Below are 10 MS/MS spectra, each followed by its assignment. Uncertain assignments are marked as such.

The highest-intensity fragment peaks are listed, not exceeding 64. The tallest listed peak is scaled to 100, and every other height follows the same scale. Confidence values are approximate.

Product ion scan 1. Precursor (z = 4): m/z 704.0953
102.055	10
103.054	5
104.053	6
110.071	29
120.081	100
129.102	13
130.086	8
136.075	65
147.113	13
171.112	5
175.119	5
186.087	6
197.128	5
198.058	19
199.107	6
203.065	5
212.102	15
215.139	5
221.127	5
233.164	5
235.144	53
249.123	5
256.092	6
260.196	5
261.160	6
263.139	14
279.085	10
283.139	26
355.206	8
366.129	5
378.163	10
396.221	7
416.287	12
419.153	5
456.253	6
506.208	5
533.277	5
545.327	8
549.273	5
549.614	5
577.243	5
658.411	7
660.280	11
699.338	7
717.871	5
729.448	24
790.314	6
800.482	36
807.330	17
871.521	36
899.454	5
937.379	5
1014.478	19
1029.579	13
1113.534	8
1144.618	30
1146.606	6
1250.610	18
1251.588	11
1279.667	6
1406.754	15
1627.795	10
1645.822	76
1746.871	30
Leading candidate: M[Oxidation]MLNATEFLTPNAIHVDTVNETHAK (low, 55%); MM[Oxidation]LNATEFLTPNAIHVDTVNETHAK (low, 45%)
The fragments leave the site open.
Fragment annotation under the best match: 147.113 (y1+), 355.206 (y3+), 456.253 (y4+), 699.338 (y6+), 899.454 (y8+), 1014.478 (y9+), 1113.534 (y10+), 1250.610 (y11+), 717.871 (y13++), 1645.822 (y15+), 549.273 (y15+++), 1746.871 (y16+), 279.085 (b2+), 506.208 (b4+), 577.243 (b5+), 807.330 (b7+), 129.102 (y1-H2O+), 130.086 (y1-NH3+), 1627.795 (y15-H2O+), 660.280 (b6-H2O+), 790.314 (b7-NH3+), 937.379 (b8-NH3+), 171.112 (int. TP-CO), 186.087 (int. NA), 197.128 (int. LT-H2O), 199.107 (int. TP), 212.102 (int. PN), 215.139 (int. LT), 233.164 (int. FL-CO), 261.160 (int. FL), 283.139 (int. PNA), 378.163 (int. TEF), 396.221 (int. PNAI), 533.277 (int. PNAIH), 102.055 (imm E), 104.053 (imm M), 110.071 (imm H), 120.081 (imm F)

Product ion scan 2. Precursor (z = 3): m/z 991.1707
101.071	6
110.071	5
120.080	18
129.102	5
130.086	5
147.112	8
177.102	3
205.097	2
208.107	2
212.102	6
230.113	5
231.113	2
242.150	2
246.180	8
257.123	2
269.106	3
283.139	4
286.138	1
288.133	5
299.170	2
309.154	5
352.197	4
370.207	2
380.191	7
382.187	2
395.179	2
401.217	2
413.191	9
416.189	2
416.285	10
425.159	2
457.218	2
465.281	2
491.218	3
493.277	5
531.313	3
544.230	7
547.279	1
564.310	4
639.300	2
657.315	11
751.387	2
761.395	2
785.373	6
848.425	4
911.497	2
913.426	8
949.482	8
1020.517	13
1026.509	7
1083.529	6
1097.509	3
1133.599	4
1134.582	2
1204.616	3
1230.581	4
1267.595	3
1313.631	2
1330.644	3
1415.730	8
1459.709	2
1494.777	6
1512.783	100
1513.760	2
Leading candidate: FQHMIQQLGFTQPPNALATSTEDGIVK (very high, 99%)
Modified residues: none
Fragment annotation: 147.112 (y1+), 246.180 (y2+), 416.285 (y4+), 531.313 (y5+), 761.395 (y7+), 848.425 (y8+), 949.482 (y9+), 1020.517 (y10+), 1133.599 (y11+), 1415.730 (y14+), 1512.783 (y15+), 413.191 (b3+), 544.230 (b4+), 657.315 (b5+), 785.373 (b6+), 913.426 (b7+), 457.218 (b7++), 1026.509 (b8+), 1083.529 (b9+), 1459.709 (b12+), 129.102 (y1-H2O+), 130.086 (y1-NH3+), 1494.777 (y15-H2O+), 395.179 (b3-H2O+), 639.300 (b5-H2O+), 1313.631 (b11-H2O+), 177.102 (int. GF-CO), 205.097 (int. GF), 212.102 (int. PN), 230.113 (int. TQ), 242.150 (int. IQ), 257.123 (int. QQ), 269.106 (int. HM), 283.139 (int. PNA), 286.138 (int. DGI), 299.170 (int. QLG), 309.154 (int. PPN), 370.207 (int. IQQ), 380.191 (int. PPNA), 382.187 (int. HMI), 493.277 (int. PPNAL), 564.310 (int. PPNALA), 101.071 (imm Q), 110.071 (imm H), 120.080 (imm F)

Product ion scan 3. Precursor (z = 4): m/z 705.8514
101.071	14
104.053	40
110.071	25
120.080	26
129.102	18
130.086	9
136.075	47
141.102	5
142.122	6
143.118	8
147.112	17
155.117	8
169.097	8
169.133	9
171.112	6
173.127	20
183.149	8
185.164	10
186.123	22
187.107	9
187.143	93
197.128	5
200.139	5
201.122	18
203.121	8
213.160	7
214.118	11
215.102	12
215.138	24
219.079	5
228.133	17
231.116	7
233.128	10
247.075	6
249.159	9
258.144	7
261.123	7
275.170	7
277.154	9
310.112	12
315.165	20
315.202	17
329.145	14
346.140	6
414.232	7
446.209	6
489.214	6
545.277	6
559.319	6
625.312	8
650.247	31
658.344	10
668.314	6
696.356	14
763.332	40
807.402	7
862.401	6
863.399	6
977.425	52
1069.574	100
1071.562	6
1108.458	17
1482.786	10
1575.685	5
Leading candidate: DGHPDGALVDMVMSINVPYLHNAVQK (high, 90%)
Modified residues: none
Fragment annotation: 147.112 (y1+), 275.170 (y2+), 559.319 (y5+), 1069.574 (y9+), 1482.786 (y13+), 310.112 (b3+), 650.247 (b7+), 763.332 (b8+), 862.401 (b9+), 977.425 (b10+), 489.214 (b10++), 1108.458 (b11+), 129.102 (y1-H2O+), 130.086 (y1-NH3+), 258.144 (y2-NH3+), 143.118 (int. AV-CO), 169.133 (int. VP-CO), 171.112 (int. AV), 173.127 (int. SI-CO), 185.164 (int. LV-CO), 186.123 (int. NV-CO), 187.107 (int. VD-CO), 197.128 (int. VP), 200.139 (int. IN-CO), 201.122 (int. SI), 203.121 (int. MV-CO), 213.160 (int. LV), 214.118 (int. NV), 215.102 (int. VD), 219.079 (int. MS), 228.133 (int. IN), 231.116 (int. MV), 233.128 (int. PY-CO), 247.075 (int. DM), 249.159 (int. YL-CO), 261.123 (int. PY), 277.154 (int. YL), 315.165 (int. SIN), 346.140 (int. VDM), 414.232 (int. SINV), 101.071 (imm Q), 104.053 (imm M), 110.071 (imm H), 136.075 (imm Y), 863.399 (b9+ 13C)

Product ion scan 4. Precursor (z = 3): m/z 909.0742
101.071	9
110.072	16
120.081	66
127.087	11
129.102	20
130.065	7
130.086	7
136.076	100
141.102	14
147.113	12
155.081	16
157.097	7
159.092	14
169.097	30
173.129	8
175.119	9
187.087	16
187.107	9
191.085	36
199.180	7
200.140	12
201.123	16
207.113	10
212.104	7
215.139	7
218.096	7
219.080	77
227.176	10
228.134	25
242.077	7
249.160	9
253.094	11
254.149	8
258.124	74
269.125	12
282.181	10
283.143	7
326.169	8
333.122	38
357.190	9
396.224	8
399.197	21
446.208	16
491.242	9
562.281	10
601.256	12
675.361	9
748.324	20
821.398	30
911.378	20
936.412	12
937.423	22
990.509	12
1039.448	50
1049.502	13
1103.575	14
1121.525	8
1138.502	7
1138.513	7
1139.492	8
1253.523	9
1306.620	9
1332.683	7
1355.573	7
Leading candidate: M[Oxidation]ANLSGVGDSFYLTDVGAYFSDHDK (high, 90%)
Modified residues: oxidation on M1
Fragment annotation: 147.113 (y1+), 399.197 (y3+), 601.256 (y5+), 748.324 (y6+), 911.378 (y7+), 1039.448 (y9+), 1138.513 (y10+), 219.080 (b2+), 333.122 (b3+), 446.208 (b4+), 129.102 (y1-H2O+), 130.086 (y1-NH3+), 155.081 (b2-CH4SO+), 269.125 (b3-CH4SO+), 191.085 (a2+), 157.097 (int. GV), 173.129 (int. LS-CO), 200.140 (int. NL-CO), 201.123 (int. LS), 215.139 (int. LT), 228.134 (int. NL), 253.094 (int. DH), 110.072 (imm H), 120.081 (imm F), 136.076 (imm Y)

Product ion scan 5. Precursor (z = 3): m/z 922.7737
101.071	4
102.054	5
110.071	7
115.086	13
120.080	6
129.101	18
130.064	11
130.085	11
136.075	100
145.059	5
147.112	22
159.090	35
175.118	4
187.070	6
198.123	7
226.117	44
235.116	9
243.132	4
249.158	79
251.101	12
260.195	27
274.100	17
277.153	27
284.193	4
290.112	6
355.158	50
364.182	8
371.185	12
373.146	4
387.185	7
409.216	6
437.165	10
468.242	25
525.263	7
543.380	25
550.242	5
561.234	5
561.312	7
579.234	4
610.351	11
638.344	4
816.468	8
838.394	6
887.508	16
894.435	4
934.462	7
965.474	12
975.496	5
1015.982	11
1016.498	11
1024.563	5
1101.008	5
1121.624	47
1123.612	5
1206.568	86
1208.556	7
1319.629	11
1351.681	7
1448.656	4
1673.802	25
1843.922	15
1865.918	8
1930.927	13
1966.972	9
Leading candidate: IYSGEWTGTM[Oxidation]C[Carbamidomethyl]LTEPHAGTDLGIIK (very high, 99%)
Modified residues: oxidation on M10 and carbamidomethylation on C11
Fragment annotation: 147.112 (y1+), 260.195 (y2+), 543.380 (y5+), 816.468 (y8+), 887.508 (y9+), 1024.563 (y10+), 1121.624 (y11+), 561.312 (y11++), 1351.681 (y13+), 965.474 (y18++), 1015.982 (y19++), 277.153 (b2+), 364.182 (b3+), 550.242 (b5+), 129.101 (y1-H2O+), 130.085 (y1-NH3+), 1865.918 (y18-CH4SO+), 1966.972 (y19-CH4SO+), 249.158 (a2+), 145.059 (int. SG), 187.070 (int. GE), 235.116 (int. PH), 251.101 (int. YS), 274.100 (int. SGE), 284.193 (int. LGI), 373.146 (int. GEW), 387.185 (int. GTDL), 437.165 (int. YSGE), 102.054 (imm E), 110.071 (imm H), 136.075 (imm Y), 159.090 (imm W)

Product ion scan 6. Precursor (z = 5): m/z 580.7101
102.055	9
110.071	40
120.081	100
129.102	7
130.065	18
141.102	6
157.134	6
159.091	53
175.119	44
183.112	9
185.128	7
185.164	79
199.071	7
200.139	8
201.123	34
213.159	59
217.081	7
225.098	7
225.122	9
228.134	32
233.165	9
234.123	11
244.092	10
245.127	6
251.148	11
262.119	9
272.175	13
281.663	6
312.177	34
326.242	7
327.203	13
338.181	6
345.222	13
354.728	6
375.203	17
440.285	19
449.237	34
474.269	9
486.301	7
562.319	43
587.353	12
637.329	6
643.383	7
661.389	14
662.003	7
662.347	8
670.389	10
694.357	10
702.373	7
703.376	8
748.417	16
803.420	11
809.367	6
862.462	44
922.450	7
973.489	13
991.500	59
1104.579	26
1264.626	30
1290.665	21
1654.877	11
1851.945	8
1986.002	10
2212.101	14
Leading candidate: IVINFTDLNESHLLWIENSVLHHR (very high, 99%)
Modified residues: none
Fragment annotation: 175.119 (y1+), 312.177 (y2+), 449.237 (y3+), 225.122 (y3++), 562.319 (y4+), 281.663 (y4++), 661.389 (y5+), 748.417 (y6+), 862.462 (y7+), 991.500 (y8+), 1104.579 (y9+), 1290.665 (y10+), 702.373 (y11++), 662.003 (y16+++), 2212.101 (y18+), 213.159 (b2+), 326.242 (b3+), 440.285 (b4+), 587.353 (b5+), 803.420 (b7+), 973.489 (y8-H2O+), 637.329 (y10-NH3++), 1851.945 (y15-H2O+), 670.389 (b6-H2O+), 185.164 (a2+), 199.071 (int. TD-H2O), 200.139 (int. IN-CO), 217.081 (int. TD), 225.098 (int. SH), 228.134 (int. IN), 234.123 (int. NF-CO), 244.092 (int. NE), 251.148 (int. HL), 262.119 (int. NF), 327.203 (int. VIN), 338.181 (int. SHL), 375.203 (int. INF), 474.269 (int. VINF), 102.055 (imm E), 110.071 (imm H), 120.081 (imm F), 159.091 (imm W)

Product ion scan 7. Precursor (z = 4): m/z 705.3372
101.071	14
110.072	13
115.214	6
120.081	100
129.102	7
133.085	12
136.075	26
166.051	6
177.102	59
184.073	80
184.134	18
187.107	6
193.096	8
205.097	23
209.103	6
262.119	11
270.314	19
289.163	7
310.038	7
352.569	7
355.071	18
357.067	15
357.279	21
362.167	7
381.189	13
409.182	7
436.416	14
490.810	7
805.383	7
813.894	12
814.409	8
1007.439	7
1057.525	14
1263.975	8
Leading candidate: GFGFIAQDNGGQDVFAHYSAIQGSGFK (low, 60%)
Fragment annotation: 1057.525 (y10+), 813.894 (y15++), 205.097 (b2+), 262.119 (b3+), 409.182 (b4+), 1007.439 (b10+), 129.102 (y1-H2O+), 805.383 (y15-NH3++), 177.102 (a2+), 381.189 (a4+), 209.103 (int. AH), 362.167 (int. DVF), 101.071 (imm Q), 110.072 (imm H), 120.081 (imm F), 136.075 (imm Y)

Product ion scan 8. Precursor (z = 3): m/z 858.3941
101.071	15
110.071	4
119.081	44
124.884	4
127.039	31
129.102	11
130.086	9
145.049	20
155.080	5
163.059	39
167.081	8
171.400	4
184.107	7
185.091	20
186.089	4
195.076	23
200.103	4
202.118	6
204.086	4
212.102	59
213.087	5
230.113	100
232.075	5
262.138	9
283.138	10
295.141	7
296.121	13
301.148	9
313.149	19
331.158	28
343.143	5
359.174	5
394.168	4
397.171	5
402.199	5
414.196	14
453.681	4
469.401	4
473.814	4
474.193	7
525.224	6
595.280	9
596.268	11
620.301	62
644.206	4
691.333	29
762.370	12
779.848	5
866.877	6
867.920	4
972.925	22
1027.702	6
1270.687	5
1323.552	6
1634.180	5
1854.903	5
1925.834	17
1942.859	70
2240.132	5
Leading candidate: TQTTQAPNMTGENQTAHAAPNFDK (high, 90%)
Modified residues: none
Fragment annotation: 262.138 (y2+), 620.301 (y5+), 691.333 (y6+), 762.370 (y7+), 1942.859 (y18+), 230.113 (b2+), 331.158 (b3+), 129.102 (y1-H2O+), 130.086 (y1-NH3+), 1925.834 (y18-NH3+), 212.102 (b2-H2O+), 213.087 (b2-NH3+), 313.149 (b3-H2O+), 414.196 (b4-H2O+), 202.118 (a2+), 200.103 (int. QA), 283.138 (int. APN), 301.148 (int. TQA), 343.143 (int. PNM), 474.193 (int. PNFD), 101.071 (imm Q), 110.071 (imm H)

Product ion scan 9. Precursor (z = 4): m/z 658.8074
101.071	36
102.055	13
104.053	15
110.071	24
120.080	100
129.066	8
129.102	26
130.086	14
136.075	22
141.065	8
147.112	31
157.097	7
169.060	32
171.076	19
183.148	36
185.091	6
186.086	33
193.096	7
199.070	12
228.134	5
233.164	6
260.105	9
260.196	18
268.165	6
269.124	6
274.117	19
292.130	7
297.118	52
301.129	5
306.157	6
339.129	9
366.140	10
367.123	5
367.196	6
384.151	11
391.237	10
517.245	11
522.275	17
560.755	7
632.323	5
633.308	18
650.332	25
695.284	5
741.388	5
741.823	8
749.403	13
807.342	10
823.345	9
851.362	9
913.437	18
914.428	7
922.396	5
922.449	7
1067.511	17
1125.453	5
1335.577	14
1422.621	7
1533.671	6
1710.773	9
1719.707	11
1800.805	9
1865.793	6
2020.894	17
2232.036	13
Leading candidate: EGQSPIGYHEAHQMGNFVQMMLK (high, 90%)
Modified residues: none
Fragment annotation: 147.112 (y1+), 260.196 (y2+), 391.237 (y3+), 522.275 (y4+), 650.332 (y5+), 749.403 (y6+), 1800.805 (y15+), 2020.894 (y17+), 1067.511 (y18++), 129.102 (y1-H2O+), 130.086 (y1-NH3+), 633.308 (y5-NH3+), 169.060 (b2-H2O+), 297.118 (b3-H2O+), 384.151 (b4-H2O+), 1719.707 (b16-NH3+), 1865.793 (b17-H2O+), 102.055 (a1+), 157.097 (int. SP-CO), 185.091 (int. SP), 186.086 (int. GQ), 228.134 (int. VQ), 260.105 (int. QM), 268.165 (int. PIG), 301.129 (int. YH), 101.071 (imm Q), 104.053 (imm M), 110.071 (imm H), 120.080 (imm F), 136.075 (imm Y)

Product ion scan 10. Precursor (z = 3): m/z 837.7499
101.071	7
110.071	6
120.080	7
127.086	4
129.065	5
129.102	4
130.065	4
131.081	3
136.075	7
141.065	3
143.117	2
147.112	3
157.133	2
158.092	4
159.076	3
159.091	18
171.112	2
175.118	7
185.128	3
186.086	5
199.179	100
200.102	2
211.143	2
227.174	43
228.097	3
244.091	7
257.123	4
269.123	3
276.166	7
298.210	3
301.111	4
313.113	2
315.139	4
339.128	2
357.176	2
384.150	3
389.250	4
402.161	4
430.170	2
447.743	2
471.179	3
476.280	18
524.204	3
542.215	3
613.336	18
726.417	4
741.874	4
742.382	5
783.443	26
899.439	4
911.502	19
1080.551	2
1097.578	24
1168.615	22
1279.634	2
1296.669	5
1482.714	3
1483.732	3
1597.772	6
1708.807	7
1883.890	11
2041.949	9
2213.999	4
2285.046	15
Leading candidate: LIAGDGTSAQDWQAWQGLHSLTR (very high, 99%)
Modified residues: none
Fragment annotation: 175.118 (y1+), 276.166 (y2+), 389.250 (y3+), 476.280 (y4+), 613.336 (y5+), 726.417 (y6+), 783.443 (y7+), 911.502 (y8+), 1097.578 (y9+), 1168.615 (y10+), 1296.669 (y11+), 741.874 (y12++), 1597.772 (y13+), 1883.890 (y16+), 2041.949 (y18+), 2213.999 (y20+), 2285.046 (y21+), 227.174 (b2+), 298.210 (b3+), 158.092 (y1-NH3+), 447.743 (y8-NH3++), 1080.551 (y9-NH3+), 1279.634 (y11-NH3+), 1708.807 (y14-NH3+), 199.179 (a2+), 129.065 (int. AG), 131.081 (int. GT-CO), 141.065 (int. GT-H2O), 143.117 (int. GL-CO), 157.133 (int. IA-CO), 159.076 (int. GT), 171.112 (int. GL), 185.128 (int. IA), 186.086 (int. QG), 200.102 (int. AQ), 244.091 (int. QD), 301.111 (int. AGDG), 357.176 (int. IAGD), 402.161 (int. SAQD), 430.170 (int. QDW), 101.071 (imm Q), 110.071 (imm H), 159.091 (imm W), 742.382 (y12++ 13C)

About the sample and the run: Enzyme: trypsin. The instrument used was Q Exactive. These are deconvoluted peaks, so an ion of higher charge, the precursor included, can appear at its 1+ m/z.